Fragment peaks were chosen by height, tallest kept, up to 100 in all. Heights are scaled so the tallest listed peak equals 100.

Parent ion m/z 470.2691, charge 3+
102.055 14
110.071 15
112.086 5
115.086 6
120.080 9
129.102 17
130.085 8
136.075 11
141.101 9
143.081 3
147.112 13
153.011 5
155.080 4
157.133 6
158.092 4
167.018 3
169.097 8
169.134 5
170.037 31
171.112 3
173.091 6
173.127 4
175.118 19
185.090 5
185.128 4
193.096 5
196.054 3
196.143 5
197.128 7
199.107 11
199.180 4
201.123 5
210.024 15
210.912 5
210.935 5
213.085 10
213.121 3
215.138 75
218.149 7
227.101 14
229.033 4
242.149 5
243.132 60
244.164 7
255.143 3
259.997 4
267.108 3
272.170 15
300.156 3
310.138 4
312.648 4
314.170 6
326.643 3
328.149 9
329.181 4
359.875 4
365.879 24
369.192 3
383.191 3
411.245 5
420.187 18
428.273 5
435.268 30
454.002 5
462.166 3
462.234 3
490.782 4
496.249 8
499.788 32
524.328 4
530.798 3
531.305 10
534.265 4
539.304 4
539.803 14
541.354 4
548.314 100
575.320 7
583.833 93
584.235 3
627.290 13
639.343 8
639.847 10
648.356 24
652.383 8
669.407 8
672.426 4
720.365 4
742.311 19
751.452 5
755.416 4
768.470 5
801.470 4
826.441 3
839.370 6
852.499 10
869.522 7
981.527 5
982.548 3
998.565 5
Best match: LEAPETVQIRPR (0.99)
Modifications: none
Calculated monoisotopic mass: 1407.7834 Da
Mass error: +1.5 ppm
Intensity explained: 64%
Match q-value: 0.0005
Measured neutral mass: 1407.785 Da
Residues the ladder does not order: T6-V7
Interpreted peaks: 102.055: imm. E | 112.086: imm. R-NH3 | 141.101: int. AP-CO | 158.092: y1-NH3 | 169.097: int. AP | 173.127: int. TV-CO | 175.118: y1 | 199.107: int. PE-CO | 201.123: int. TV | 215.138: a2 | 227.101: int. PE | 242.149: int. QI | 243.132: b2 | 255.143: y2-NH3 | 272.170: y2 | 310.138: int. PET-H2O | 314.170: b3 | 328.149: int. PET | 329.181: int. TVQ | 365.879: y9 3+ | 411.245: y3-NH3 | 428.273: y3 | 435.268: y7 2+ | 490.782: y8-H2O 2+ | 499.788: y8 2+ | 524.328: y4-NH3 | 539.304: y9-H2O 2+ | 539.803: y9-NH3 2+ | 541.354: y4 | 548.314: y9 2+ | 575.320: y10-NH3 2+ | 583.833: y10 2+ | 639.343: y11-H2O 2+ | 639.847: y11-NH3 2+ | 648.356: y11 2+ | 652.383: y5-NH3 | 669.407: y5 | 751.452: y6-NH3 | 852.499: y7-NH3 | 869.522: y7 | 981.527: b9 | 998.565: y8
Probable co-eluting peptide: VPDMSAYR/2 at m/z 469.72, with 197.128: b2 | 496.249: y4 | 627.290: y5 | 742.311: y6 | 839.370: y7

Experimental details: Cleaved with trypsin. Acquisition was done on Q Exactive HF-X.